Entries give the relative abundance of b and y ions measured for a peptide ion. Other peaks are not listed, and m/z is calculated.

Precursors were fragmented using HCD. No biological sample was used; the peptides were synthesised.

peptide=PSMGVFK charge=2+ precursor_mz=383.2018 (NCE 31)
147.113 31 y1
185.092 21 b2
294.181 71 y2
316.133 4 b3
373.154 17 b4
393.250 7 y3
450.271 24 y4
472.222 9 b5
581.312 29 y5
668.344 100 y6

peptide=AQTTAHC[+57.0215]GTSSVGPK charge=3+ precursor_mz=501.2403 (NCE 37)
147.113 48 y1
200.103 42 b2
244.166 21 y2
301.187 72 y3
400.255 21 y4
487.287 16 y5
515.243 78 y10++
574.320 25 y6
651.809 26 y13++
732.389 39 y8
892.419 100 y9

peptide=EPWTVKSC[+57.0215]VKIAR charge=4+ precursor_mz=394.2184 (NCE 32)
175.119 13 y1
180.124 1 y3++
244.171 3 y4++
246.156 17 y2
293.705 1 y5++
321.192 2 y8+++
354.215 7 y9+++
359.240 36 y3
373.721 9 y6++
387.897 24 y10+++
417.237 48 y7++
449.924 7 y11+++
467.252 1 b12+++
481.284 100 y8++
487.335 29 y4
530.818 18 y9++
581.342 15 y10++
586.404 13 y5
674.382 6 y11++
746.434 10 y6
833.466 33 y7
961.561 6 y8

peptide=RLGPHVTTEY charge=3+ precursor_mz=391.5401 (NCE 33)
182.081 73 y1
281.166 100 b5++
327.214 14 b3
330.701 20 b6++
381.224 17 b7++
424.267 31 b4
431.748 9 b8++
561.326 86 b5
660.394 10 b6

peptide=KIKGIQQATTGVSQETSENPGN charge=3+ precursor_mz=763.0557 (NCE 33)
133.061 26 y1
190.082 10 y2
242.186 5 b2
287.135 100 y3
370.281 5 b3
401.178 5 y4
434.274 2 b8++
540.387 6 b5
563.833 4 b11++
613.367 5 b12++
668.445 7 b6
720.912 5 b14++
785.433 7 b15++
796.504 5 b7
835.957 3 b16++
867.541 6 b8
879.473 2 b17++
943.995 3 b18++
968.589 6 b9
1001.016 8 b19++
1069.636 3 b10
1126.658 3 b11
1225.726 11 b12

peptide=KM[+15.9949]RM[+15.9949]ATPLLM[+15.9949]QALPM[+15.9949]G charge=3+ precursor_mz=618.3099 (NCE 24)
223.075 7 y2
276.138 1 b2
320.127 100 y3
376.183 1 b6++
433.212 3 y4
481.252 1 b8++
537.794 2 b9++
611.311 4 b10++
675.341 9 b11++
710.859 38 b12++
751.359 1 b6
767.401 77 b13++
815.927 1 b14++
961.496 1 b8
1074.580 1 b9
1221.615 1 b10